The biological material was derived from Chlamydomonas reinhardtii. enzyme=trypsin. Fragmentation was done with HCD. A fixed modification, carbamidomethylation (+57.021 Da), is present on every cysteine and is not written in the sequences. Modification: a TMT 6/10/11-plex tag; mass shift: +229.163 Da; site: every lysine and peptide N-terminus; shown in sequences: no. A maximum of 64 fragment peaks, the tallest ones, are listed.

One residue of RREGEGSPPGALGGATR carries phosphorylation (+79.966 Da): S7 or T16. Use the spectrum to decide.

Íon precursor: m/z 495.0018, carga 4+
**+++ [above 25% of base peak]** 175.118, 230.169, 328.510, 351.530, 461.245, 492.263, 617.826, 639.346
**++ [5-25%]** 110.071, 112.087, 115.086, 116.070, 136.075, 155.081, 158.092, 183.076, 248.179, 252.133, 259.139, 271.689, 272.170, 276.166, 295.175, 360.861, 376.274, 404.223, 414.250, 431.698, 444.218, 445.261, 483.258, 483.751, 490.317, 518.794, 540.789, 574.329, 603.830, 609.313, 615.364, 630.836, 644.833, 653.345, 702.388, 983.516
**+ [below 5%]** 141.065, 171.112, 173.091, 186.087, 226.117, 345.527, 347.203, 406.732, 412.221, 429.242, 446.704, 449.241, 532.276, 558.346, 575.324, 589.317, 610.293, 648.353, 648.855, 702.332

So it is S7: RREGEGS[Phospho]PPGALGGATR. Looking at y4 at 404.223, y5 at 461.245 and y6 at 574.329, the match is with S7, not with T16.

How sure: 0.99
Ion assignments:
m/z 175.12: y1 +R
m/z 276.17: y2 +T
m/z 347.20: y3 +A
m/z 404.22: y4 +G
m/z 461.25: y5 +G
m/z 574.33: y6 +L
m/z 702.39: y8 +GA
m/z 271.69: b2^2 +RR
m/z 429.24: b5^2 +EGE
m/z 702.33: b11^2
m/z 158.09: y1-17
m/z 259.14: y2-17
m/z 444.22: y5-17
m/z 483.26: y11-98^2
m/z 449.24: b6-17^2
m/z 983.52: b7-98
m/z 492.26: b7-98^2
m/z 540.79: b8-98^2
m/z 589.32: b9-98^2
m/z 617.83: b10-98^2
m/z 653.35: b11-98^2
m/z 155.08: int PG
m/z 171.11: int LG
m/z 173.09: int AT
m/z 186.09: int GGA
m/z 226.12: int PGA
m/z 252.13: int PPG
m/z 112.09: imm R-17
m/z 230.17: intact tag